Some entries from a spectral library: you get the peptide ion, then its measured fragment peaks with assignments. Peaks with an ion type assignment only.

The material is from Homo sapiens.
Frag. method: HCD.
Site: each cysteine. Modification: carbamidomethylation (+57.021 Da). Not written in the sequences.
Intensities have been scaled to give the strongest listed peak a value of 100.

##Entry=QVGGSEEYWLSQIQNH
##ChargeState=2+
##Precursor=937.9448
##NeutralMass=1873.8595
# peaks
110.072   3 "immonium H",
136.077   3 "immonium Y",
156.078   7 "y(1)",
159.093   3 "immonium W",
242.152   4 "internal QI",
259.094   19 "internal EE",
270.121   27 "y(2)",
325.153   20 "b(4)-NH3",
346.127   17 "internal SEE",
380.169   9 "y(3)-H2O",
381.155   16 "y(3)-NH3",
398.180   22 "y(3)",
412.187   26 "b(5)-NH3",
457.246   5 "internal SQIQ",
511.270   32 "y(4)",
541.231   27 "b(6)-NH3",
622.295   6 "y(5)-NH3",
639.328   21 "y(5)",
670.273   85 "b(7)-NH3",
726.359   100 "y(6)",
822.408   7 "y(7)-NH3",
833.334   37 "b(8)-NH3",
839.443   65 "y(7)",
1008.494   5 "y(8)-NH3",
1019.423   23 "b(9)-NH3",
1025.522   57 "y(8)",
1132.502   8 "b(10)-NH3",
1188.594   34 "y(9)",
1317.647   15 "y(10)"
END
Probability correct: 0.99

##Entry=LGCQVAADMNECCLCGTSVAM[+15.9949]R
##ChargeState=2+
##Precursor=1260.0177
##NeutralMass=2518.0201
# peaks
175.119   49 "y(1)",
289.096   48 "internal CQ",
322.154   34 "y(2)",
329.193   41 "y(3)-CH4SO",
331.143   40 "b(3)",
346.117   34 "internal GCQ",
393.189   100 "y(3)",
445.185   35 "internal GCQV",
459.202   76 "b(4)",
515.294   30 "y(5)-CH4SO",
541.244   23 "b(5)-NH3",
558.271   66 "b(5)",
579.291   61 "y(5)",
601.312   22 "a(6)",
629.308   36 "b(6)",
673.362   44 "y(7)-CH4SO",
700.349   40 "b(7)",
737.360   73 "y(7)",
815.372   33 "b(8)",
833.394   33 "y(8)-CH4SO",
897.388   72 "y(8)",
1010.481   30 "y(9)",
1106.507   32 "y(10)-CH4SO",
1170.504   24 "y(10)",
1266.537   34 "y(11)-CH4SO",
1330.518   47 "y(11)",
1331.539   38 "b(12)-H2O",
1459.570   38 "y(12)",
1509.625   33 "y(13)-CH4SO",
1573.617   57 "y(13)",
1640.663   32 "y(14)-CH4SO",
1704.652   47 "y(14)",
1755.700   48 "y(15)-CH4SO",
1819.659   64 "y(15)",
1890.741   55 "y(16)",
1897.758   63 "y(17)-CH4SO",
1961.769   89 "y(17)",
1996.830   20 "y(18)-CH4SO",
2060.819   23 "y(18)"
END
Probability correct: 0.99

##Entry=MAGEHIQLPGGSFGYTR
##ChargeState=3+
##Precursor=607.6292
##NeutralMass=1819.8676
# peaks
110.071   29 "immonium H",
120.081   39 "immonium F",
155.081   14 "internal PG",
158.092   7 "y(1)-NH3",
175.090   17 "a(2)",
175.119   30 "y(1)",
203.085   8 "b(2)",
242.150   11 "internal IQ",
259.140   10 "y(2)-NH3",
496.253   27 "y(4)",
526.207   30 "b(5)",
639.290   30 "b(6)",
643.321   18 "y(5)",
730.352   8 "y(6)",
767.348   27 "b(7)",
787.372   15 "y(7)",
844.395   87 "y(8)",
880.434   21 "b(8)",
924.420   10 "y(9)-NH3",
941.447   100 "y(9)"
END
Probability correct: 0.99